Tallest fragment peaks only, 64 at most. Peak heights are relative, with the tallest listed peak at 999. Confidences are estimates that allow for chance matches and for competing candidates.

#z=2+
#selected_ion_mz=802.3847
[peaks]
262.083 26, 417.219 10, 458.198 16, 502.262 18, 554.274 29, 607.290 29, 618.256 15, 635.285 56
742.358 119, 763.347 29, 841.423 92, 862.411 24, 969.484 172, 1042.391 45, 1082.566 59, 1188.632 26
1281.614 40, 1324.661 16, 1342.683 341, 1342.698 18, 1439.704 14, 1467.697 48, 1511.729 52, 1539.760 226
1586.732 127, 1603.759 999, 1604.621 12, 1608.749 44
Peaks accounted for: y3 (417.22); y4 (554.27); y6 (742.36); y7 (841.42); y8 (969.48); y9 (1082.57); y11 (1342.68); b2 (262.08); b5 (635.29); b6 (763.35); b7 (862.41); y11-18 (1324.66); y12-17 (1439.70); b5-17 (618.26); a5 (607.29); precursor (1603.76); int(PYIQ) (502.26)
Hits: {"M(ox)NPYIQVTSHQNR": 0.99}
Formula: C67H106N22O22S
Error: -1.5 ppm
Explained intensity: 76%
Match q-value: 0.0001
Source protein: Ubiquitin-like modifier-activating enzyme 1 (Uba1, Q02053)
Position in protein: 539-551
Organism: Mus musculus
Observed mass: 1602.755 Da
Peptide ends: one end was not made by the enzyme

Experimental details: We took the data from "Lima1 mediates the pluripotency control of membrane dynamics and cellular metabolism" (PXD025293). Taxon: Mus musculus. The study examines the role of Lima1 in mouse embryos and pluripotent stem cells, including its control by the naive pluripotency circuit and its function in membrane blebbing and mitochondrial energetics. This proteomics dataset identifies potential Lima1 interactors by proximity-dependent biotinylation followed by enrichment of biotinylated peptides. Sample details: treatment: proximity-dependent biotinylation of Lima1 interactors; extract: anti-biotin antibody enrichment of biotinylated peptides. Proteins were subjected to digestion with trypsin. Instrument of acquisition: timsTOF Pro. Fragments with a clear isotope pattern were recalculated as singly charged ions.